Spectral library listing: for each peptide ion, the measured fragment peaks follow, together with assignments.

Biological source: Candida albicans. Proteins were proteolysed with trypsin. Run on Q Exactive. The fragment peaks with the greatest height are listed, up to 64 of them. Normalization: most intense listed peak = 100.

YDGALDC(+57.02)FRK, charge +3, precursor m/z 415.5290
(87.056,2);
(87.100,4);
(88.040,4) imm(D);
(91.055,8);
(101.071,5);
(102.055,5);
(110.072,7);
(116.071,8);
(119.049,11);
(120.081,19) imm(F);
(129.102,27) y1-H2O;
(130.086,9) y1-NH3;
(136.076,100) imm(Y);
(143.082,7);
(143.118,3);
(147.044,4);
(147.113,11) y1;
(157.134,5);
(161.092,7);
(171.076,6);
(173.056,14) internal DG;
(173.129,17);
(175.119,10);
(183.112,3);
(185.165,3);
(187.145,3);
(189.088,4);
(199.071,6);
(199.180,20);
(201.124,8) internal LD-CO;
(216.098,4);
(227.176,3);
(229.118,3) internal LD;
(234.145,4);
(244.093,15) internal DGA;
(251.151,5);
(256.130,2);
(257.125,4);
(288.204,5);
(300.121,2);
(344.976,3);
(401.288,8);
(417.221,5);
(450.282,3) y3;
(455.233,4) y7++;
(470.259,3);
(513.275,3);
(514.372,21);
(517.289,3);
(545.338,3);
(584.322,4);
(597.249,10);
(601.312,2);
(602.352,35);
(610.310,23) y4;
(643.414,32);
(692.303,3);
(708.313,4) y5-NH3;
(710.327,5);
(715.429,7);
(725.339,50) y5;
(838.421,31) y6;
(966.479,17) y8;
(1081.511,10) y9
ID confidence: almost certain

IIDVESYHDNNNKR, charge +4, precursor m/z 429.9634
(120.081,6);
(127.086,3);
(129.103,17);
(130.086,4);
(136.075,7) imm(Y);
(142.086,5);
(143.118,5);
(147.113,6);
(149.045,5);
(157.134,4);
(167.056,13);
(169.097,4);
(172.976,3);
(175.119,14) y1;
(183.113,5);
(185.092,6);
(187.092,4);
(187.108,60) internal DV-CO;
(199.181,24) a2;
(201.123,7) internal ID-CO;
(207.044,3);
(208.953,89);
(208.973,4);
(210.951,27);
(212.139,3);
(215.103,9) internal DV;
(219.367,2);
(223.107,3);
(225.043,3);
(227.175,4) b2;
(229.118,10) internal ID;
(253.093,5) internal HD;
(318.923,16);
(320.176,3);
(320.920,13);
(322.706,3);
(341.022,4);
(344.977,67);
(359.029,100);
(415.038,34);
(420.196,6);
(422.712,7);
(522.234,6) y8-NH3++;
(542.240,5);
(583.300,4);
(614.224,4);
(621.283,8);
(630.282,10) y10-NH3++;
(635.906,4);
(645.343,29) y5;
(721.044,27);
(743.347,9) y6-NH3;
(760.372,47) y6;
(861.167,7);
(897.433,68) y7;
(1060.493,10) y8;
(1061.519,6);
(1147.522,37) y9;
(1147.547,7);
(1258.562,63) y10-H2O;
(1276.575,71) y10;
(1375.641,23) y11;
(1472.852,6);
(1490.672,42) y12
ID confidence: almost certain

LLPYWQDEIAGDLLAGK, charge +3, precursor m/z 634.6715
(136.075,10) imm(Y);
(147.112,5) y1;
(159.092,18) imm(W);
(199.181,36) a2;
(201.123,11);
(204.134,19) y2;
(217.094,7);
(227.176,16) b2;
(233.129,17) internal PY-CO;
(235.448,2);
(244.092,12) internal QD;
(247.837,6);
(261.124,17) internal PY;
(272.125,6);
(275.172,33) y3;
(286.140,7) internal GDL;
(312.918,8);
(329.184,8);
(357.180,11) internal IAGD;
(388.256,14) y4;
(442.267,12);
(446.351,9);
(447.204,15) internal PYW;
(470.267,13);
(501.342,16) y5;
(505.884,8);
(575.265,20) internal PYWQ;
(615.454,19);
(673.388,90) y7;
(690.285,24) internal PYWQD;
(703.304,22);
(744.425,100) y8;
(760.455,14);
(819.331,26) internal PYWQDE;
(849.848,13);
(857.509,24) y9;
(943.778,13);
(973.436,14);
(1045.503,17) b8;
(1101.579,16) y11
ID confidence: almost certain

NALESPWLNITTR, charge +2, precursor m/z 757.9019
(157.134,19);
(158.093,8) a2;
(175.119,7) y1;
(185.129,8);
(186.087,16) b2;
(200.140,3) internal LN-CO;
(212.103,4);
(228.134,4) internal LN;
(240.134,4);
(243.134,5) internal LE;
(271.176,4) a3;
(281.162,3) b3-H2O;
(282.144,5) b3-NH3;
(287.136,3);
(299.171,25) b3;
(313.187,5);
(330.167,4) internal LES;
(377.215,6) y3;
(396.226,3);
(398.166,5);
(414.237,3);
(428.216,5) b4;
(459.219,3);
(467.268,3);
(482.312,3);
(490.301,4) y4;
(499.335,47);
(511.254,9);
(581.306,3);
(582.293,5);
(598.403,16);
(604.342,12) y5;
(695.377,3);
(712.401,3);
(717.425,10) y6;
(761.468,37);
(809.417,3);
(874.552,21);
(903.506,11) y7;
(929.525,3);
(984.597,3);
(985.577,5);
(1000.557,100) y8;
(1002.589,18);
(1003.610,9);
(1043.561,4);
(1069.583,5) y9-H2O;
(1070.571,3) y9-NH3;
(1087.590,87) y9;
(1117.638,20);
(1119.634,3);
(1188.675,21);
(1198.625,11) y10-H2O;
(1216.633,77) y10;
(1259.711,29);
(1329.715,20) y11;
(1374.740,30);
(1376.737,5);
(1487.826,28);
(1489.821,4);
(1558.858,41);
(1560.878,7);
(1958.076,9);
(2069.119,7)
ID confidence: almost certain